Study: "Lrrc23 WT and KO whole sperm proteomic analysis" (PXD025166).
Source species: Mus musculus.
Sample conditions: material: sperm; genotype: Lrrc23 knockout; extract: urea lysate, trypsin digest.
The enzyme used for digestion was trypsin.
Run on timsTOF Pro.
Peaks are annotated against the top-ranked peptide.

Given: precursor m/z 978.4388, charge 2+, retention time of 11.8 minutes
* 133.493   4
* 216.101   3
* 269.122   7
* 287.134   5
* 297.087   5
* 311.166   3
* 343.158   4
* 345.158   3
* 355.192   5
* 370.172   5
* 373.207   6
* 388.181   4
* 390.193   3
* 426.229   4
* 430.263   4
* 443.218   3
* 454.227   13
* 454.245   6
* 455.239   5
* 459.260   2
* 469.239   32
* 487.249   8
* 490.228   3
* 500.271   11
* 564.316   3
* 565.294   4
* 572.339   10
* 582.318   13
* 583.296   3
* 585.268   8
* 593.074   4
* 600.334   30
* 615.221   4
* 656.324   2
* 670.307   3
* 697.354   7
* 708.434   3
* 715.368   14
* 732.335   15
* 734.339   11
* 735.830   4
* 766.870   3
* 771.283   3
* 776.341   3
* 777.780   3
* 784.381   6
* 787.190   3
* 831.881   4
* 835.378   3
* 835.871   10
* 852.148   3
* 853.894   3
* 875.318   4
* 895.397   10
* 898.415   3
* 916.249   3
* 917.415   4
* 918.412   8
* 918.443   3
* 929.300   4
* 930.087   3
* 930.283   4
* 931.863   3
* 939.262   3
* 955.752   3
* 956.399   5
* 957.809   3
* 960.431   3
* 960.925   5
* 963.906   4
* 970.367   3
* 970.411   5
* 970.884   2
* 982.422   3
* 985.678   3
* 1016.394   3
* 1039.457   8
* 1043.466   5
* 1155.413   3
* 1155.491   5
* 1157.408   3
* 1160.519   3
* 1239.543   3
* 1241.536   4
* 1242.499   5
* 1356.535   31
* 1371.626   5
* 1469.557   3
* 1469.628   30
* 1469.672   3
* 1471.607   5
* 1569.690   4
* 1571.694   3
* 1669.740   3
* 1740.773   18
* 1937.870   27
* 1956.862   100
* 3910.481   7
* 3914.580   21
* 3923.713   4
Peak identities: 216.101 is b(2), 269.122 is b(3)-H2O, 287.134 is b(3), 370.172 is b(4)-H2O, 373.207 is internal-TATV, 388.181 is b(4), 469.239 is b(5)-H2O, 487.249 is b(5), 572.339 is a(6), 582.318 is b(6)-H2O, 585.268 is y(4), 600.334 is b(6), 697.354 is b(7)-H2O, 715.368 is b(7), 732.335 is y(5), 776.341 is y(13)-NH3^2+, 784.381 is b(8)-H2O, 835.378 is y(14)^2+, 895.397 is y(6), 917.415 is b(9), 982.422 is y(7), 1039.457 is y(8), 1043.466 is b(11)-H2O, 1241.536 is y(10), 1356.535 is y(11), 1371.626 is b(13), 1469.628 is y(12), 1669.740 is y(14), 1740.773 is y(15)
Proposed sequence: NTATVLDSDGSYFM(+57.02)YSK, probability 20%; else NTATVLDSDGSYFMYSK(+57.02), probability 10%
Neutral mass: 1954.863 Da